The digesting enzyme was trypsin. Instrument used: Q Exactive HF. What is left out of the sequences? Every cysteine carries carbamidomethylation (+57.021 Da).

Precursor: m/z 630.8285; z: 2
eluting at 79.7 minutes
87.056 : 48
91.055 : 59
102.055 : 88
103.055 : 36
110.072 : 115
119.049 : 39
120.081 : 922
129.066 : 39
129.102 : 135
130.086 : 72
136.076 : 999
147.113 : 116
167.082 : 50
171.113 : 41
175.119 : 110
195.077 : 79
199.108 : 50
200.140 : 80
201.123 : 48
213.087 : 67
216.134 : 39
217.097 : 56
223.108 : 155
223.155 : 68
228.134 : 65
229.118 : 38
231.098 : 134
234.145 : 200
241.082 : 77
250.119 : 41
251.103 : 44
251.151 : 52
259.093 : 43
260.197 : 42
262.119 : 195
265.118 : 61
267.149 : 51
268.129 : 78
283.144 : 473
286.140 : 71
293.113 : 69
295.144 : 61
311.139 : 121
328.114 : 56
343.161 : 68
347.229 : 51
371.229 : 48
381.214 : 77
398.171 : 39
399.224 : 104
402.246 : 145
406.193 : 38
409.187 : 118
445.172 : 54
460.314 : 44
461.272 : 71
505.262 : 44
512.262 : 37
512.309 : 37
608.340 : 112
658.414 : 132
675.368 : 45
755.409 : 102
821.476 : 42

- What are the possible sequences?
  FYEYPTSLIK
Reliability: 99%

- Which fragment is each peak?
  147.11 = y1; 260.20 = y2; 460.31 = y4; 658.41 = y6; 821.48 = y7; 311.14 = b2; 129.10 = y1-H2O; 130.09 = y1-NH3; 283.14 = a2; 171.11 = PT-CO internal; 199.11 = PT internal; 201.12 = SL internal; 265.12 = YE-CO internal; 268.13 = PTS-H2O internal; 286.14 = PTS internal; 293.11 = YE internal; 399.22 = PTSL internal; 512.31 = PTSLI internal; 102.06 = immonium E; 120.08 = immonium F; 136.08 = immonium Y

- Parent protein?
  Nitric oxide synthase oxygenase (nos, P0A004), residues 171 to 180 (not unique: other genes encoding it, 9).

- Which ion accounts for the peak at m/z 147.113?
  Peak at m/z 147.113, assigned y1: the last residue (K), charge 1+.

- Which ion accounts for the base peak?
  Ion immonium Y is the peak at m/z 136.076: the immonium ion of tyrosine.